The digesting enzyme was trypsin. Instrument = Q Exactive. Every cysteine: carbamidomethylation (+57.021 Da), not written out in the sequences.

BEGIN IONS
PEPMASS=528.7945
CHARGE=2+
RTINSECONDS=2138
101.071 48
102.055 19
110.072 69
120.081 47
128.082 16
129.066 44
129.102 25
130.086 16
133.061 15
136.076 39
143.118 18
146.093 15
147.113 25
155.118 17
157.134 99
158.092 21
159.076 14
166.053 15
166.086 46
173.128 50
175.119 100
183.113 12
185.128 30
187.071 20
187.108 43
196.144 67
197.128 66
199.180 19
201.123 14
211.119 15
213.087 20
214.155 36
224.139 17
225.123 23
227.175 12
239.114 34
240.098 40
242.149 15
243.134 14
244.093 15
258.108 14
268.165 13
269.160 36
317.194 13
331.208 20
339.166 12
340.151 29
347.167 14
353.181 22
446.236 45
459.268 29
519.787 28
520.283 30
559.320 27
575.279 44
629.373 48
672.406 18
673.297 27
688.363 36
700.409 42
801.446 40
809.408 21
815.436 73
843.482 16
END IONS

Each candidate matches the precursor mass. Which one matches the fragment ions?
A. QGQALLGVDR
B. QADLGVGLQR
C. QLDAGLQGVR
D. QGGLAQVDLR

Best fit: C
b and y ions matched: 4 for A, 2 for B, 7 for C and 1 for D.

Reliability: very high, 99%
Interpreted peaks: 175.119 is y1, 331.208 is y3, 459.268 is y4, 629.373 is y6, 700.409 is y7, 815.436 is y8, 242.149 is b2, 158.092 is y1-NH3, 224.139 is b2-H2O, 225.123 is b2-NH3, 339.166 is b3-H2O, 340.151 is b3-NH3, 101.071 is a1, 214.155 is a2, 519.787 is precursor-H2O²⁺, 520.283 is precursor-NH3²⁺, 244.093 is int DAG